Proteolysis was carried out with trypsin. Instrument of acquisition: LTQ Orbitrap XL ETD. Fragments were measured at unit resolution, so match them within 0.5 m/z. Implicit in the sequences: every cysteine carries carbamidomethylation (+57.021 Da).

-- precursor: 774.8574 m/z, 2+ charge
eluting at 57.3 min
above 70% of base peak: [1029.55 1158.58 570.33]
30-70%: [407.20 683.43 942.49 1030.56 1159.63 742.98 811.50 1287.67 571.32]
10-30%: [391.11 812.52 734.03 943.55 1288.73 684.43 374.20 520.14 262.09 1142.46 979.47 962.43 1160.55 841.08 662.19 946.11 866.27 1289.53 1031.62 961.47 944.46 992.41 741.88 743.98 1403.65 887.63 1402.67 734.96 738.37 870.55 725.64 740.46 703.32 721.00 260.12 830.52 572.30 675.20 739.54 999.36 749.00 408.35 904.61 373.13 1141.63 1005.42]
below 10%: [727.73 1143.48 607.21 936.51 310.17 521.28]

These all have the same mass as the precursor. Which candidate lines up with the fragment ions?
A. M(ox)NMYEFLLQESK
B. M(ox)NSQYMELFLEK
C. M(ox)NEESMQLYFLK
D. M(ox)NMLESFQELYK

C, which is M(ox)NEESMQLYFLK.

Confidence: near certain
Peak labels: 1029.55 y8, 1158.58 y9, 570.33 y4, 407.20 y3, 683.43 y5, 942.49 y7, 1030.56 y8+i, 1159.63 y9+i, 811.50 y6, 1287.67 y10, 571.32 y4+i, 391.11 b3, 812.52 y6+i, 943.55 y7+i, 1288.73 y10+i, 684.43 y5+i, 374.20 b3-NH3, 520.14 b4, 262.09 b2, 1142.46 b9, 979.47 b8, 962.43 b8-NH3, 866.27 b7, 961.47 b8-H2O, 1403.65 b11+i, 1402.67 b11, 738.37 b6, 260.12 y2, 408.35 y3+i, 373.13 b3-H2O, 1143.48 b9+i, 607.21 b5